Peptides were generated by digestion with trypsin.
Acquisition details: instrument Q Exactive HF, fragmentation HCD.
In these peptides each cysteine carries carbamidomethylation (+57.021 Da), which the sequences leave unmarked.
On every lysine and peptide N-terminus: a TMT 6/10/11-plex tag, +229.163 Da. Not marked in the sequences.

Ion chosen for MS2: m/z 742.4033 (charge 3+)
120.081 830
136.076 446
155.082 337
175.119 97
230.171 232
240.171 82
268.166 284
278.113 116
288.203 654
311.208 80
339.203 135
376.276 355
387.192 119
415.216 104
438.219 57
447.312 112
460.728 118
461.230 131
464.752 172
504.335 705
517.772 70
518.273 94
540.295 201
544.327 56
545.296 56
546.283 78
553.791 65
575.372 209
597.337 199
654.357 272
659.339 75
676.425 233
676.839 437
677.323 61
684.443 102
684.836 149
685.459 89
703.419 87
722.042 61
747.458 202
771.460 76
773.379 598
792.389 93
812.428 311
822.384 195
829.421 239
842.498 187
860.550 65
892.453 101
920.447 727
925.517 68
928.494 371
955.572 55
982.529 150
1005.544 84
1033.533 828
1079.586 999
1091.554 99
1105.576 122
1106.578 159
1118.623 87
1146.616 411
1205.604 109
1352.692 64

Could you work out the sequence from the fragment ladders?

From precursor m/z 742.4033 and charge 3+, the neutral mass comes to 2224.188 Da.

Here is the y series, read from the C-terminus and starting from water plus a proton (19.018):
y1 175.119: +156.101 = R
y2 288.203: +113.084 = L/I
y? 597.337: +309.134 = residues not identified by this step
y? 654.357: +57.020 = G
y? 812.428: +158.071 = a gap that may be A + S, or G + T (this step gives no order)
y? 925.517: +113.089 = L/I
y? 982.529: +57.012 = G
y? 1079.586: +97.057 = P
The whole peptide (MH+) lies 1145.61 above the last y ion, matching residues not identified by this step

Start at 1.007 (a proton) and follow the b series from the N-terminus:
b2 545.296: +544.289 = a gap that may be E + W, after taking off the terminal +229.16 (this step gives no order)
b3 659.339: +114.043 = N
b4 773.379: +114.040 = N
b5 920.447: +147.068 = F
b6 1033.533: +113.086 = L/I
b7 1146.616: +113.083 = L/I

Result: [544.289 Da]NNFLLPGL[158.071 Da]G[309.134 Da]LR, incomplete where a mass is shown. Read L as L or I.

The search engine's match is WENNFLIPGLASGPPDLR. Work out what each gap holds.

544.289 = (+229.16)-WE (calculated 544.285)
158.071 = AS (calculated 158.069)
309.134 = PPD (calculated 309.132)
Whole peptide: calculated 2224.184 Da, measured 2224.188.

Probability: 99%
Identified fragments:
- 120.081: immonium F
- 155.082: int(PG)
- 175.119: y1
- 230.171: tag ion
- 268.166: int(IPG)
- 288.203: y2
- 339.203: int(PGLA)
- 540.295: y11++
- 545.296: b2
- 597.337: y5
- 654.357: y6
- 659.339: b3
- 773.379: b4
- 812.428: y8
- 892.453: a5
- 920.447: b5
- 925.517: y9
- 982.529: y10
- 1005.544: a6
- 1033.533: b6
- 1079.586: y11
- 1118.623: a7
- 1146.616: b7